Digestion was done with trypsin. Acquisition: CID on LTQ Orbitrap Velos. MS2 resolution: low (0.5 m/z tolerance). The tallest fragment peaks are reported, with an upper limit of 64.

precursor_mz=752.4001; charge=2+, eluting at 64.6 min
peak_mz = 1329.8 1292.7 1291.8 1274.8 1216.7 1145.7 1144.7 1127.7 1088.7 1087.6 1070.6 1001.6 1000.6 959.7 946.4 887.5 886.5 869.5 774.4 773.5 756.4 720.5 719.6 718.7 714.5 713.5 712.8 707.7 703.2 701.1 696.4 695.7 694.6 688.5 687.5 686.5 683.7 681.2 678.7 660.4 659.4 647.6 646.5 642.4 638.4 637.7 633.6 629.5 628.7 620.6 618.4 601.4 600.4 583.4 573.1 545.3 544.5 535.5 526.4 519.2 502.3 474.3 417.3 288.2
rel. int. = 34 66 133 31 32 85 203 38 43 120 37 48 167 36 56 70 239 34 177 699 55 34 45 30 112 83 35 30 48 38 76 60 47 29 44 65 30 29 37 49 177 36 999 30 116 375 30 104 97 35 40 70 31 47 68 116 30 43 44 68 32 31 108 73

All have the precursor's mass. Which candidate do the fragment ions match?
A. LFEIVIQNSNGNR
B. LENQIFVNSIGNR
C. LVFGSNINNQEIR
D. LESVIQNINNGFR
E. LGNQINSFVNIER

LVFGSNINNQEIR (C). b and y ions with a match: 3 for A, 3 for B, 18 for C, 4 for D and 5 for E.

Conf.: near certain
Fragment assignments:
288.2,y2 +IR
545.3,y4 +QE
659.4,y5 +N
773.5,y6 +N
886.5,y7 +I
1000.6,y8 +N
1144.7,y10 +GS
1291.8,y11 +F
646.5,y11^2
618.4,b6
1216.7,b11
1329.8,b12 +I
642.4,y5-NH3
756.4,y6-NH3
869.5,y7-NH3
637.7,y11-H2O^2
600.4,b6-H2O
601.4,b6-NH3
713.5,b7-H2O
714.5,b7-NH3
417.3,y3 or b4
1087.6,y9 or b10
660.4,y5 13C
774.4,y6 13C
887.5,y7 13C
1001.6,y8 13C
1145.7,y10 13C
1292.7,y11 13C